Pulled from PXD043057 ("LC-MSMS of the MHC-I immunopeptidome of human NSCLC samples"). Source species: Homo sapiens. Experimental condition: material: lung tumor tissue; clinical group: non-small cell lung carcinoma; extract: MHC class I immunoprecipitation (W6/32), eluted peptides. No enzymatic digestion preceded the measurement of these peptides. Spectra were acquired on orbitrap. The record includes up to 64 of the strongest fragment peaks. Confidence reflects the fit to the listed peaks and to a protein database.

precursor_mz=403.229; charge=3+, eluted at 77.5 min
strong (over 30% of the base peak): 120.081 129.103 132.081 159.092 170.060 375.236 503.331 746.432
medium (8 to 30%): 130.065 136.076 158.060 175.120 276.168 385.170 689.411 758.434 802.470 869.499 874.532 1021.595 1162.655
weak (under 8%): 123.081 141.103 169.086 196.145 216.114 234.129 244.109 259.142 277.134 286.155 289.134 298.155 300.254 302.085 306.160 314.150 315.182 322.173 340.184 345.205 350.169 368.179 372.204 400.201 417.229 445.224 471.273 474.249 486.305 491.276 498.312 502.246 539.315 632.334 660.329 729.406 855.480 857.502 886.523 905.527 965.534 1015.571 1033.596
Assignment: WFKGWKVTR, probability 0.99
Mods: none; Elemental formula: C60H86N16O11; Monoisotopic mass: 1206.6662 Da; Intensity explained: 53%; Order not fixed by the main ion series: none
Peak identities: 746.432 [y6+], 159.092 [immonium W], 375.236 [y3+], 503.331 [y4+], 120.081 [immonium F], 874.532 [y7+], 175.120 [y1+], 276.168 [y2+], 689.411 [y5+], 1021.595 [y8+], 729.406 [y6-NH3+], 486.305 [y4-NH3+], 315.182 [internal-WK], 857.502 [y7-NH3+], 259.142 [y2-NH3+], 502.246 [b4-NH3+], 244.109 [internal-GW], 216.114 [internal-GW-CO], 471.273 [internal-GWKV], 445.224 [b3-NH3+], 417.229 [b6++], 372.204 [internal-KGW], 306.160 [a2+], 345.205 [y5++]